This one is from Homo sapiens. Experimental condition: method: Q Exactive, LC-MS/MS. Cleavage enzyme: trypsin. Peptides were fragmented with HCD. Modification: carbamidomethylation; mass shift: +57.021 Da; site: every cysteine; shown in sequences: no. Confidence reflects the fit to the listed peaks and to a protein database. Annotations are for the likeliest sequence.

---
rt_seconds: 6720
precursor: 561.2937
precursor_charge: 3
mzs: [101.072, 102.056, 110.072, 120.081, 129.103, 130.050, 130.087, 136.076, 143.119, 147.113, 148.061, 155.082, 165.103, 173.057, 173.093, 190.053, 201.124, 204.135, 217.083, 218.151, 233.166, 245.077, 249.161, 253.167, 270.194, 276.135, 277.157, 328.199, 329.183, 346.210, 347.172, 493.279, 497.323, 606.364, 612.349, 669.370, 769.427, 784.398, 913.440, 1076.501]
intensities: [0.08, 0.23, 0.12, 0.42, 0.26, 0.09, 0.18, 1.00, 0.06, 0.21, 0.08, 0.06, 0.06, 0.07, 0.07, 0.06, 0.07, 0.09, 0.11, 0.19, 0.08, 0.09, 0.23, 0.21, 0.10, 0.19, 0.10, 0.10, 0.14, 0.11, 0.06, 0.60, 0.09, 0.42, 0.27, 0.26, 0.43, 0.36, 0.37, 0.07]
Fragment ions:
101.072 immonium Q
102.056 immonium E
120.081 immonium F
129.103 y1-H2O+
130.087 y1-NH3+
136.076 immonium Y
147.113 y1+
173.057 int(DG)
201.124 y2-NH3+
217.083 int(N[Deamidated]E-CO)
218.151 y2+
245.077 int(N[Deamidated]E)
249.161 b4++
253.167 b2-NH3+
270.194 b2+
276.135 int(FQ)
277.157 int(YL)
328.199 y3-H2O+
329.183 y3-NH3+
346.210 y3+
347.172 int(FQA)
493.279 y4+
497.323 b4+
606.364 y5+
612.349 b5+
669.370 b6+
769.427 y6+
784.398 b7+
913.440 b8+
1076.501 b9+
Best match: LRLNDGN[Deamidated]EYLFQAK
Assignment confidence: 99%
Alternative assignments: none found
Calculated mass: 1680.8471 Da | Protein: Spectrin beta chain, non-erythrocytic 1 (SPTBN1, Q01082) | Position in protein: 2277-2290 | Organism: Homo sapiens | Neutral mass: 1680.859 Da